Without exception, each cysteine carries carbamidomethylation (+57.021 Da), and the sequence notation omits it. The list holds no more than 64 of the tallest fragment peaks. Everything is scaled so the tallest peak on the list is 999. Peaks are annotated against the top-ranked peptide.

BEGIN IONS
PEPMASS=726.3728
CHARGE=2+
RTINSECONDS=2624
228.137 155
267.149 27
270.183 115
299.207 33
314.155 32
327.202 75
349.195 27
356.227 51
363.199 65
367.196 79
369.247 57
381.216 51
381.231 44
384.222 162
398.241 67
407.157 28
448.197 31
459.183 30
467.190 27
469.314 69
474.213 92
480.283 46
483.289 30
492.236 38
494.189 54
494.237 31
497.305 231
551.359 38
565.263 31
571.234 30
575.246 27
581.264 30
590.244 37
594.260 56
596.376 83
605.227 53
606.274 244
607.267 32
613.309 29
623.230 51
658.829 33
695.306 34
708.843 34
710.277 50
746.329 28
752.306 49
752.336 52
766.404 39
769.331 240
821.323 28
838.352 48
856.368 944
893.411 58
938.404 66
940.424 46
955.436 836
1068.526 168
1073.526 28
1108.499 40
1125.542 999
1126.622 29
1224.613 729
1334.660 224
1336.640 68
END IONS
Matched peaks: 492.236 = y4 | 606.274 = y5 +N | 769.331 = y6 +Y | 856.368 = y7 +S | 955.436 = y8 +V | 1068.526 = y9 +I | 1125.542 = y10 +G | 1224.613 = y11 +V | 228.137 = b2 +VQ | 327.202 = b3 +V | 384.222 = b4 +G | 497.305 = b5 +I | 596.376 = b6 +V | 474.213 = y4-H2O | 752.306 = y6-NH3 | 838.352 = y7-H2O | 938.404 = y8-NH3 | 1108.499 = y10-NH3 | 1334.660 = y12-H2O | 367.196 = b4-NH3 | 480.283 = b5-NH3 | 299.207 = a3 | 356.227 = a4 | 469.314 = a5 | 270.183 = int(VGI) | 369.247 = int(VGIV) | 398.241 = int(QVGI) | 407.157 = int(YNE) | 494.189 = int(SYNE)
Sequence: VQVGIVSYNEESK (99%)
Mass error: +0.5 ppm
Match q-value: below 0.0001

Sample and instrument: Digestion of the proteins employed trypsin. Instrument | timsTOF Pro.